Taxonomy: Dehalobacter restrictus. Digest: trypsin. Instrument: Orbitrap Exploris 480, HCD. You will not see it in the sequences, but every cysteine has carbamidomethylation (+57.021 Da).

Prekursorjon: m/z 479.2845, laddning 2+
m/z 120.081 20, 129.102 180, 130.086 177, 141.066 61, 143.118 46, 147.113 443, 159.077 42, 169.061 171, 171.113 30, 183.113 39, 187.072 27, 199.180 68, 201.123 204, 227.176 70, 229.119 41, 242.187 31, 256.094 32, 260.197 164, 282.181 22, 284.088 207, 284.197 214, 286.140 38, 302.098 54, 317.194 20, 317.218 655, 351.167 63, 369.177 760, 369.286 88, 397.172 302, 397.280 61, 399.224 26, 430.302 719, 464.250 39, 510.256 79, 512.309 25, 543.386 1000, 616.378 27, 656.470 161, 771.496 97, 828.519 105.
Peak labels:
129.102 y(1)-H2O
130.086 y(1)-NH3
143.118 internal LG-CO
147.113 y(1)
159.077 a(2)
169.061 b(2)-H2O
171.113 internal LG
187.072 b(2)
199.180 internal IL-CO
201.123 internal DI-CO
227.176 internal IL
229.119 internal DI
242.187 y(2)-H2O
260.197 y(2)
284.088 b(3)-H2O
284.197 internal LLG
286.140 internal GDI
302.098 b(3)
317.218 y(3)
397.172 b(4)-H2O
397.280 internal ILLG
399.224 internal GDIL
430.302 y(4)
510.256 b(5)-H2O
543.386 y(5)
656.470 y(6)
771.496 y(7)
828.519 y(8)
Call: EGDILLGLK [0.99]
Formula: C43H76N10O14
Calculated monoisotopic mass: 956.5542 Da
Precursor error: +0.2 ppm
Cleavages seen: 8 of 8
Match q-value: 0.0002
Protein: Phosphoribosylformylglycinamidine cyclo-ligase (purM, A0A857DHK3)
Measured neutral mass: 956.554 Da
Residues the ladder does not order: none